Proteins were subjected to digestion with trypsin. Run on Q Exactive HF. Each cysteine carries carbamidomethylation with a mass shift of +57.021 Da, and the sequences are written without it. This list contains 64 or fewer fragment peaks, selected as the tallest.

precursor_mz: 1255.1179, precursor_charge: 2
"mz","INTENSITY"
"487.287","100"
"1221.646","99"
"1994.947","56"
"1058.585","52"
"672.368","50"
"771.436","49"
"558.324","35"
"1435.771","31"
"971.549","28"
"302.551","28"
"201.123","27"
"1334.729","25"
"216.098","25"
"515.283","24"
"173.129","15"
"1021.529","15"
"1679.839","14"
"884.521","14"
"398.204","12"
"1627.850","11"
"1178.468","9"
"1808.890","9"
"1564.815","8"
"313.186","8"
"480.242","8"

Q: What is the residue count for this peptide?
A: A total of 24 residues.

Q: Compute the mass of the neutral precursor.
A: Result 2508.221 Da; calc: (m/z − 1.00728) × 2.

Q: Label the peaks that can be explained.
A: 487.287 is y5 | 1221.646 is y12 | 1994.947 is y19 | 1058.585 is y11 | 672.368 is y7 | 771.436 is y8 | 558.324 is y6 | 1435.771 is y14 | 971.549 is y10 | 201.123 is b2 | 1334.729 is y13 | 216.098 is int TN | 515.283 is b5 | 173.129 is a2 | 1679.839 is y16 | 884.521 is y9 | 398.204 is b4-H2O | 1808.890 is y17 | 1564.815 is y15

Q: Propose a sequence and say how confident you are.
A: TVTNVGEEDETIYSSIVNAPSGVK (prob. 0.99)

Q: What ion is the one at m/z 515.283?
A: Ion: b5. m/z: 515.283. Corresponds to the first 5 residues (TVTNV), charge 1+.